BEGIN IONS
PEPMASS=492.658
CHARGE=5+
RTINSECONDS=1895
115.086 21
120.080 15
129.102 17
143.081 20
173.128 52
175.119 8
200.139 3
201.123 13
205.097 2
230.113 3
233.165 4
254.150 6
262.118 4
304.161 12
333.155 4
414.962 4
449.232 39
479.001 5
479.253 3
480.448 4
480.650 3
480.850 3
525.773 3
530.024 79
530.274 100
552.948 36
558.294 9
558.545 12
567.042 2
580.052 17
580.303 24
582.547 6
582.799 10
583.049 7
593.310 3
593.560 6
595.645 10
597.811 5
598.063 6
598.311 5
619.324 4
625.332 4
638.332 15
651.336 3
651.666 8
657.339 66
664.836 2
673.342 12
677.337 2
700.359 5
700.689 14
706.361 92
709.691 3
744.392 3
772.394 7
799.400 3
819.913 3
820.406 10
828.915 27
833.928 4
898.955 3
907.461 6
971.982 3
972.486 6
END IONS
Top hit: AASIFGGAKPVDTAAREREVEER, probability 99%
Mods: none | Bonds covered: 11 of 22 | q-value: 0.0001 | From protein: Eukaryotic translation initiation factor 4B (EIF4B, P23588) | Protein's organism: Homo sapiens | Order not fixed by the main ion series: P10-D12, T13-E21
Fragment annotation: 706.361 (y19^3+); 657.339 (y18^3+); 173.128 (SI-28 internal); 449.232 (y11^3+); 552.948 (y14^3+); 828.915 (y14^2+); 115.086 (a2); 143.081 (b2); 120.080 (Imm-F); 638.332 (y17^3+); 201.123 (SI internal); 673.342 (y11^2+); 304.161 (y2); 820.406 (y14-17^2+); 595.645 (y15^3+); 175.119 (y1); 333.155 (FGGA internal); 262.118 (FGG internal); 619.324 (y16^3+); 799.400 (y6-18); 819.913 (y14-18^2+); 200.139 (AK internal); 230.113 (b3); 664.836 (y11-17^2+); 205.097 (FG internal)

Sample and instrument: The sample was prepared from Homo sapiens. Conditions of this sample: strain: HAP1; material: cells; genotype: ADO knockout, transfected with JUNB-FLAG plasmid; health: chronic myelogenous leukemia derived cell line; treatment: non-targeting control siRNA; dose: 25 nM siRNA; medium: IMDM; extract: JUNB-FLAG immunoprecipitation (Flag-Trap), Arg-C digest. Instrument: Orbitrap Eclipse (fragmentation by HCD).